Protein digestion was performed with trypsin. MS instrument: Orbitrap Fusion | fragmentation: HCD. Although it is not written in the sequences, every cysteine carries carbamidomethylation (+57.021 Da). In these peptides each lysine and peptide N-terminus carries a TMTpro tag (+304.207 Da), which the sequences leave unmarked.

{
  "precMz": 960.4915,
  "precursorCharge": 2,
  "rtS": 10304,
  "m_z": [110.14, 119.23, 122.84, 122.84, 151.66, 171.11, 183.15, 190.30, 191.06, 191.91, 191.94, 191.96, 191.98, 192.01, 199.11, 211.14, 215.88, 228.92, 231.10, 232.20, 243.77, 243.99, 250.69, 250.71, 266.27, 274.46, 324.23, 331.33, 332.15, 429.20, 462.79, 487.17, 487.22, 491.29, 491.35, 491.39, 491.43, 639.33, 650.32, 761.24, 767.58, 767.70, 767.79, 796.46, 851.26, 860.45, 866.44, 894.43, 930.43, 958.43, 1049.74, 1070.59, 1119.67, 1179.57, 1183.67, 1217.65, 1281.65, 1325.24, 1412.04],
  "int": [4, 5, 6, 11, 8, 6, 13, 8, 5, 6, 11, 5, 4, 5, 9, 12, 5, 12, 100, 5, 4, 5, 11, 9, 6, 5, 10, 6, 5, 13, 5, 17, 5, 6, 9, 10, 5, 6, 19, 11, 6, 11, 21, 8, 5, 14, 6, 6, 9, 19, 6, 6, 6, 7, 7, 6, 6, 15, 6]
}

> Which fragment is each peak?
231.10 -> y2; 324.23 -> IPI internal; 332.15 -> y3; 429.20 -> y4; 639.33 -> y6; 650.32 -> b3-98; 860.45 -> b5-98; 894.43 -> b5-64; 930.43 -> a5; 958.43 -> b5; 1070.59 -> b7-98; 1183.67 -> b8-98; 1217.65 -> b8-64; 1281.65 -> b8

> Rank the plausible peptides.
M(ox)ES(ph)PIPILPLPTPD (confidence 99%)

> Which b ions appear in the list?
b5 and b8.